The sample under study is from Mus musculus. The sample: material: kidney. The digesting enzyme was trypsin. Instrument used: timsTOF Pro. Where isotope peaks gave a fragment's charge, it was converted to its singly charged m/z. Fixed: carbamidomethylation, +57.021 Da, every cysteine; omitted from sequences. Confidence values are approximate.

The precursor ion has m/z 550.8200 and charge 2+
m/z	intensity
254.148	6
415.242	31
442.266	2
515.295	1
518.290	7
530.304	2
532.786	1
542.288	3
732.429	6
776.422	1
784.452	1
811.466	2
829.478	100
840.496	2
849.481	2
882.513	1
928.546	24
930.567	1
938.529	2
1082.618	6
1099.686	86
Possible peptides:
1. ATVPK[+86.0368]TEIR 0.90
PTMs: hydroxyisobutyrylation on K5
Molecular formula: C48H85N13O16
Precursor error: +1.6 ppm
Share of listed intensity explained: 62%
Backbone bonds with an ion: 5 of 8
Source protein: Small ribosomal subunit protein eS24 (Rps24, P62849)
Residues: 33-41
Neutral mass: 1099.625 Da
Residues whose order the peaks leave open: T6-R9
Fragment annotation: b3-H2O+ at 254.148, y6++ at 415.242, y8++ at 515.295, y4+ at 518.290, y5+ at 732.429, y6-H2O+ at 811.466, y6+ at 829.478, y7+ at 928.546